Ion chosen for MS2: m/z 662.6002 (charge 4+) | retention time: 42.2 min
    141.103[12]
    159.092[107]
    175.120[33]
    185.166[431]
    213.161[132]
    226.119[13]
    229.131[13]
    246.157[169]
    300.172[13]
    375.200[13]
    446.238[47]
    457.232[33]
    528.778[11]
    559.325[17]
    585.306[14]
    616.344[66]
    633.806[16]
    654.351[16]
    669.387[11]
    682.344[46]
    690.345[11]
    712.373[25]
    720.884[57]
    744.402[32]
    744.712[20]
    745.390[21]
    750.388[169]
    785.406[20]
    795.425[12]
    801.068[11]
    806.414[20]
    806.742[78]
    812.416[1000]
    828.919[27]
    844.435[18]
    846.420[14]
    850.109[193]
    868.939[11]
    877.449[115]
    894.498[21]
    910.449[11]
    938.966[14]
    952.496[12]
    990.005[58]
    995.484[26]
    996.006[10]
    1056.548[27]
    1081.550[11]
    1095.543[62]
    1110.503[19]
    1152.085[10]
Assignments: 175.120 -> y1, 246.157 -> y2, 375.200 -> y3, 446.238 -> y4, 559.325 -> y5, 616.344 -> y6, 744.402 -> y7, 1056.548 -> y10, 528.778 -> y10^2+, 720.884 -> y13^2+, 785.406 -> y14^2+, 828.919 -> y15^2+, 877.449 -> y16^2+, 990.005 -> y18^2+, 712.373 -> y19^3+, 750.388 -> y20^3+, 812.416 -> y21^3+, 850.109 -> y22^3+, 213.161 -> b2, 669.387 -> b5, 894.498 -> b7, 952.496 -> b16^2+, 229.131 -> y2-NH3, 868.939 -> y16-NH3^2+, 185.166 -> a2, 226.119 -> PQ internal, 300.172 -> LW internal, 457.232 -> WNR internal, 159.092 -> immonium W
Putative peptide: VLWNRPQPSEDRLPSQQGLAEAR
Est. probability: 99%
Chemical formula: C114H183N37O36
Calculated monoisotopic mass: 2646.3626 Da
Mass error: +3.4 ppm
Matched intensity: 86%
Cleavages seen: 17 of 22
Protein: Phosphatidylinositol-3,5-bisphosphate 3-phosphatase MTMR14 (MTMR14, Q8NCE2)
Protein's organism: Homo sapiens
Precursor neutral mass: 2646.372 Da
Order not shown by the fragments: P6-Q7, D11-L13, P14-Q16

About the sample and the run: The analysed material came from Homo sapiens. Fragmentation = HCD.